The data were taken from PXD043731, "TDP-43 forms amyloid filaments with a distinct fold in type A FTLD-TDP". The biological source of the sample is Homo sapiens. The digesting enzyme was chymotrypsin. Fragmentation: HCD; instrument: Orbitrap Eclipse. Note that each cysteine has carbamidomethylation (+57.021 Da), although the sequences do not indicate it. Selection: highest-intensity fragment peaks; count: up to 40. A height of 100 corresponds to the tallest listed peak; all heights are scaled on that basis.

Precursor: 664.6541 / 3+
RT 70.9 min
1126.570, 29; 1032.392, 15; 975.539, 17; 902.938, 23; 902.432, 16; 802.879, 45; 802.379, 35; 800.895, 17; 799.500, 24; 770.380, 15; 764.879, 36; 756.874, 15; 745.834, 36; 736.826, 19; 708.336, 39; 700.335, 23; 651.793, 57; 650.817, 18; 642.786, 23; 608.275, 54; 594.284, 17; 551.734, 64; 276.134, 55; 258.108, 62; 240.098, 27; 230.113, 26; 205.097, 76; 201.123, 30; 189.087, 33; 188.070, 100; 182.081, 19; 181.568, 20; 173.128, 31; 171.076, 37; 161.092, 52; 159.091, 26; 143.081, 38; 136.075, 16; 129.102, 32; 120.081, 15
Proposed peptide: STSITQETM[+15.9949]SRHDIIAW
Match probability: 0.90
Modifications: oxidation on M9
Molecular formula: C84H134N24O30S
Error: -0.7 ppm
Bond coverage: 5 of 16
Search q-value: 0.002
From protein: Microtubule-associated protein RP/EB family member 2 (MAPRE2, Q15555)
Protein positions: 50-66
Organism: Homo sapiens
Interpreted peaks:
ion	m/z
y1	205.097
b3-H2O	258.108
y2	276.134
a2	161.092
b14^2 isotope	802.879
b2-H2O	171.076
b13^2	745.834
b14^2	802.379
b2	189.087
immonium W	159.091
y15^2 isotope	902.938
b13-H2O^2	736.826
y15^2	902.432